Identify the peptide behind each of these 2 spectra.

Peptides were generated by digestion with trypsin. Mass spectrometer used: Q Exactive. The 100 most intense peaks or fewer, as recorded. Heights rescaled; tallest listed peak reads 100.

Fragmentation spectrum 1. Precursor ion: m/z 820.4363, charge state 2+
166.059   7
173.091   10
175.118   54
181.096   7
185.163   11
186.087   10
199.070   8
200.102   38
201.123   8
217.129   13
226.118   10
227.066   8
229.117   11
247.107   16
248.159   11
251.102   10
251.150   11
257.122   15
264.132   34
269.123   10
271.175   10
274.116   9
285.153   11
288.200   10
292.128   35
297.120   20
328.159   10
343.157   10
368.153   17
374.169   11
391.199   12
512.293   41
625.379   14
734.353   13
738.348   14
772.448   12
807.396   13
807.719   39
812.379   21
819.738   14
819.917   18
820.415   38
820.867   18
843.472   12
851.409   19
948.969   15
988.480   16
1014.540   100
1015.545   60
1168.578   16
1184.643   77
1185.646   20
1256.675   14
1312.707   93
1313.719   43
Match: GAAQGAGLGNAFLSHIR, probability 0.99
Annotation: y1 at 175.118; int. QG at 186.087; b3 at 200.102; int. LS at 201.123; int. HI at 251.150; int. AQG at 257.122; y2-NH3 at 271.175; int. LGN at 285.153; y2 at 288.200; b4 at 328.159; b5-NH3 at 368.153; y4 at 512.293; y5 at 625.379; y6 at 772.448; y7 at 843.472; b11-NH3 at 851.409; y9 at 1014.540; y9 isotope at 1015.545; y11 at 1184.643; y11 isotope at 1185.646; y13 at 1312.707; y13 isotope at 1313.719

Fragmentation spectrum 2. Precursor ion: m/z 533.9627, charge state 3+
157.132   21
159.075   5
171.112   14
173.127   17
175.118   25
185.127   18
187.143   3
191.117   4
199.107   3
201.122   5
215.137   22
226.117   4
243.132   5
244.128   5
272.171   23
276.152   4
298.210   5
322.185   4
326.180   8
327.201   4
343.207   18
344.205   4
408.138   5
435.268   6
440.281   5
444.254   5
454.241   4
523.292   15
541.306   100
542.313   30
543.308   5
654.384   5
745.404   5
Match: ALIAAVDEYIPTPAR, probability 0.99
Annotation: a2 at 157.132; int. AV at 171.112; y1 at 175.118; b2 at 185.127; int. PT at 199.107; b3 at 298.210; y3-NH3 at 326.180; y3 at 343.207; int. DEY at 408.138; b5 at 440.281; y4 at 444.254; y5-H2O at 523.292; y5 at 541.306; y5 isotope at 542.313; b7 at 654.384